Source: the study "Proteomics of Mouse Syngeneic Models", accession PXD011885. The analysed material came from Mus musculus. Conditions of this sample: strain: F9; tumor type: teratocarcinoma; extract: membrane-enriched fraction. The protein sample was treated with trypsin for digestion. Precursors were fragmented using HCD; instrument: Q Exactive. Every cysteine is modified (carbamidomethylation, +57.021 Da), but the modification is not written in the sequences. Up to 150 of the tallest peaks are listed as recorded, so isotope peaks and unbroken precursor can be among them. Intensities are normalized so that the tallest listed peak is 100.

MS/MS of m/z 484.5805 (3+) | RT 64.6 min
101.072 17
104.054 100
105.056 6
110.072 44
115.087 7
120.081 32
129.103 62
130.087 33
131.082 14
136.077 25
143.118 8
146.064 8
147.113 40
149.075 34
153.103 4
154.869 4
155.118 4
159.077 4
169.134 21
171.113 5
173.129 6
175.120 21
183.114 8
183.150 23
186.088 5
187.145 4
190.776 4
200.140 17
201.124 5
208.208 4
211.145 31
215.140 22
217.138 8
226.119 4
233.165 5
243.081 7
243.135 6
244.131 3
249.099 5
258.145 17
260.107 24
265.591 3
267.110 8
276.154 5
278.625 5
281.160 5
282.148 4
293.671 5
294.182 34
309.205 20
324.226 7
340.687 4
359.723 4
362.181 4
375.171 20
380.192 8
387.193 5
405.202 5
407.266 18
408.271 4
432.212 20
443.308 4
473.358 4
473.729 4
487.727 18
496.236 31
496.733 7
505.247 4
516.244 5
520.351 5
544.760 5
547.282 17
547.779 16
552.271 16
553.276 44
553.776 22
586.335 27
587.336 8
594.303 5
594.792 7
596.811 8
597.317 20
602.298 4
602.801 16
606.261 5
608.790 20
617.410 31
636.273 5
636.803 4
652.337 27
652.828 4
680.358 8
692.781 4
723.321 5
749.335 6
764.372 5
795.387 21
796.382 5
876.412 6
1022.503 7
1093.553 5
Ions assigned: 101.07 immonium Q | 104.05 immonium M | 105.06 immonium M M+1 | 120.08 immonium F | 129.10 y1-H2O | 130.09 y1-NH3 | 147.11 y1 | 243.08 b2-NH3 | 258.15 y2-H2O | 260.11 b2 | 276.15 y2 | 340.69 y5^2+ | 387.19 y3-H2O | 405.20 y3 | 547.28 y9^2+ | 547.78 y9^2+ M+1 | 552.27 y4 | 596.81 y10^2+ | 652.34 y11-NH3^2+ | 680.36 y5 | 795.39 y6 | 1022.50 y8 | 1093.55 y9
Candidate sequences:
1. MQVANIDKFEEK, 99%
Error: +4.9 ppm
Explained intensity: 36%
Backbone bonds with an ion: 9 of 11
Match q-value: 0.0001
Protein's organism: Mus musculus
Observed mass: 1450.720 Da
Order not shown by the fragments: M1-Q2, N5-I6